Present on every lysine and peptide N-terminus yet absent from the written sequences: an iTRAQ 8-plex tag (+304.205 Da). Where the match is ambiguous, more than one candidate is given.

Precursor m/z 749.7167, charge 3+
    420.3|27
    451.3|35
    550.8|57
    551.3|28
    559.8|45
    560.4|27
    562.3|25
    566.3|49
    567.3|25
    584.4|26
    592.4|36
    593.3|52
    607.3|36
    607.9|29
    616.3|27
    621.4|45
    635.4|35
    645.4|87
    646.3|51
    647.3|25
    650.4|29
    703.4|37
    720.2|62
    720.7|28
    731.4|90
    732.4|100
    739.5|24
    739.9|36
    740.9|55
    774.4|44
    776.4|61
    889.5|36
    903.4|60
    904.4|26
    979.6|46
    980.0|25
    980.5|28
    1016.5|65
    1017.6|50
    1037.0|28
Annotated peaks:
566.3: y_4
703.4: y_5
774.4: y_6
903.4: y_7
1016.5: y_8
420.3: b_1
776.4: b_4
889.5: b_5
979.6: b_14++
1037.0: b_15++
904.4: y_7 M+1
Proposed peptide: DLNELQTLIEAHFEN(+0.98)R
Conf.: 95%
Modified residues: deamidation on N15
Formula: C91[13C]7H155N26[15N]O33
Monoisotopic mass: 2246.1486 Da
Precursor error: -9.0 ppm
Cleavages seen: 10 of 15
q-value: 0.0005
Protein's organism: Rattus norvegicus
Observed mass: 2246.128 Da

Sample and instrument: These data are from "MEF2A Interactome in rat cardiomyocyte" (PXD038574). Organism(s): Rattus norvegicus. Sample details: strain: Sprague Dawley; material: primary neonatal cardiomyocytes; treatment: anti-Flag immunoprecipitation; medium: DMEM/F12 with 10% fetal bovine serum; mixed conditions: 3 Flag-MEF2A transfected and 3 non-transfected control IPs. Digested with trypsin. MS instrument: Orbitrap Fusion | fragmentation: CID. Expect fragment mass errors of up to 0.5 m/z.